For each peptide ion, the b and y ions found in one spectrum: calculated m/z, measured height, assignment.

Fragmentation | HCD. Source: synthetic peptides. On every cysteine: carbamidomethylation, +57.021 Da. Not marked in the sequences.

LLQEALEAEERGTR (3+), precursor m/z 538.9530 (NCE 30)
175.1190 3 y1
227.1754 10 b2
309.6695 3 y5^2
333.1881 1 y3
355.2340 2 b3
374.1908 1 y6^2
409.7094 7 y7^2
474.2307 10 y8^2
489.2892 2 y4
530.7727 12 y9^2
566.2913 26 y10^2
618.3318 1 y5
630.8126 38 y11^2
694.8419 100 y12^2
751.3839 18 y13^2
818.4115 1 y7

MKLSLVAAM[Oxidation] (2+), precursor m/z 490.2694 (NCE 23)
166.0532 100 y1
237.0903 65 y2
260.1427 20 b2
308.1275 94 y3
372.2278 2 b7^2
373.2268 9 b3
407.1959 27 y4
407.7464 3 b8^2
460.2588 12 b4
520.2800 12 y5
573.3429 26 b5
607.3120 9 y6
672.4113 85 b6
720.3961 19 y7
743.4484 46 b7
814.4855 69 b8
848.4910 11 y8

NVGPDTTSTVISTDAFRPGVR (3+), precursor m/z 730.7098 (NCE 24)
175.1190 1 y1
214.1186 18 b2
271.1401 4 b3
401.7378 1 y7^2
428.2616 1 y4
553.2911 1 y10^2
609.8331 2 y11^2
659.3673 2 y12^2
709.8912 3 y13^2
753.4072 8 y14^2
802.4683 2 y7
803.9310 7 y15^2
854.4548 8 y16^2
911.9683 5 y17^2
960.4947 27 y18^2
989.0054 100 y19^2

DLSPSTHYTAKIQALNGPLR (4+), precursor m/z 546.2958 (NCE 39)
175.1190 100 y1
229.1183 39 b2
288.2030 9 y2
316.1503 3 b3
385.2558 9 y3
442.2773 31 y4
527.9669 5 y14^3
555.3431 3 y10^2
556.3202 45 y5
601.2960 3 b11^2
623.0110 5 y17^3
652.0217 3 y18^3
669.4042 26 y6
722.9172 7 y13^2
740.4413 41 y7
791.4467 5 y14^2
868.4999 37 y8
981.5840 16 y9
1109.6790 4 y10
1180.7161 4 y11
1281.7638 5 y12

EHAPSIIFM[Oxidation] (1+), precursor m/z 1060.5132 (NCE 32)
166.0532 14 y1
267.1088 49 b2
313.1216 32 y2
338.1459 100 b3
426.2057 18 y3
635.3148 38 b6
723.3746 29 y6
748.3988 50 b7
794.4117 11 y7
895.4672 12 b8

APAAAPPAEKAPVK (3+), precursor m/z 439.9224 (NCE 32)
147.1128 29 y1
169.0972 42 b2
240.1343 21 b3
311.1714 22 b4
343.2340 14 y3
420.2529 14 y8^2
468.7793 100 y9^2
504.2979 7 y10^2
575.3350 11 y12^2
671.4086 7 y6
839.4985 26 y8
936.5513 22 y9

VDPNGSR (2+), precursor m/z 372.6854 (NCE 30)
175.1190 32 y1
215.1026 14 b2
262.1510 1 y2
265.6377 69 y5^2
319.1725 18 y3
323.1512 2 y6^2
433.2154 51 y4
530.2681 100 y5
645.2951 7 y6

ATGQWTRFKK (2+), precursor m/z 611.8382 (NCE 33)
147.1128 56 y1
173.0921 45 b2
275.2078 10 y2
358.1721 13 b4
525.7958 46 y8^2
576.3196 28 y9^2
679.4250 54 y5
801.4002 12 b7
865.5043 100 y6
948.4686 13 b8
993.5629 10 y7
1050.5844 69 y8
1076.5636 51 b9

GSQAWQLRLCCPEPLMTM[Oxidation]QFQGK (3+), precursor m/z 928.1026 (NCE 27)
204.1343 12 y2
273.1194 16 b3
344.1565 23 b4
530.2358 13 b5
598.7938 69 y10^2
600.8008 9 b10^2
658.2944 10 b6
680.8161 18 b11^2
711.8414 18 y12^2
791.8568 10 y13^2
793.8638 30 b13^2
842.3901 9 b14^2
855.4029 33 y7
927.4796 20 b8
964.4524 8 b16^2
986.4434 24 y8
1006.4647 21 y16^2
1040.5636 14 b9
1063.0067 21 y17^2
1099.5275 11 y9
1127.0360 20 y18^2
1196.5802 100 y10
1200.5942 28 b10
1220.0757 33 y19^2
1255.5942 25 y20^2
1360.6249 30 b11
1422.6755 24 y12
1582.7062 8 y13
1586.7202 28 b13

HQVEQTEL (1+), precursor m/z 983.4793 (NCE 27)
266.1248 100 b2
365.1932 72 b3
494.2358 75 b4
622.2944 46 b5
723.3420 37 b6
852.3846 78 b7

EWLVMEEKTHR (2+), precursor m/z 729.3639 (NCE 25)
175.1190 47 y1
316.1292 54 b2
413.2256 20 y3
429.2133 32 b3
528.2817 31 b4
571.8030 43 y9^2
670.3631 18 y5
799.4057 54 y6
930.4462 100 y7
1029.5146 74 y8
1142.5986 23 y9

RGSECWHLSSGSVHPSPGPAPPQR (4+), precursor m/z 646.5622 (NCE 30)
175.1190 8 y1
249.1452 5 y4^2
333.1901 17 y6^2
361.7008 3 y7^2
400.2303 2 y3
410.2272 88 y8^2
430.2045 3 b4
453.7432 8 y9^2
457.1903 54 b7^2
497.2831 29 y4
502.2696 32 y10^2
513.7324 22 b8^2
527.5723 24 b14^3
557.2484 9 b9^2
568.3202 3 y5
570.7991 4 y11^2
588.9339 37 b16^3
590.2351 10 b5
603.3115 6 y18^3
640.2919 8 b18^3
665.3729 18 y6
672.7911 24 b12^2
696.3219 3 b20^3
722.3253 14 b13^2
722.3944 12 y7
735.8760 7 y15^2
776.3145 20 b6
779.3920 28 y16^2
790.8548 29 b14^2
819.4471 100 y8
835.9341 14 y17^2
882.8972 4 b16^2
906.4792 13 y9
1003.5320 27 y10
1026.4574 5 b8
1443.6434 7 b13

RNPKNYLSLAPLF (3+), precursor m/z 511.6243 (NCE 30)
166.0863 100 y1
271.1513 11 b2
279.1703 4 y2
368.2041 1 b3
376.2231 13 y3
387.2063 2 b6^2
443.7483 3 b7^2
447.2602 1 y4
487.2643 9 b8^2
496.2990 3 b4
543.8063 19 b9^2
579.3250 40 b10^2
583.3344 6 y10^2
610.3420 2 b5
627.8513 20 b11^2
684.3933 7 b12^2
773.4053 2 b6
886.4894 2 b7
973.5214 1 b8
1086.6055 2 b9
1157.6426 4 b10

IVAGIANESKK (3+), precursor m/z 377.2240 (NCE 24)
147.1128 3 y1
181.6235 1 y3^2
213.1598 17 b2
246.1448 1 y4^2
275.2078 1 y2
284.1969 1 b3
303.1663 1 y5^2
338.6848 4 y6^2
341.2183 3 b4
362.2398 4 y3
395.2269 10 y7^2
423.7376 25 y8^2
454.3024 1 b5
459.2562 100 y9^2
491.2824 3 y4
492.2797 1 b10^2
508.7904 25 y10^2
525.3395 1 b6
605.3253 9 y5
676.3624 24 y6
789.4465 3 y7
846.4680 7 y8
917.5051 2 y9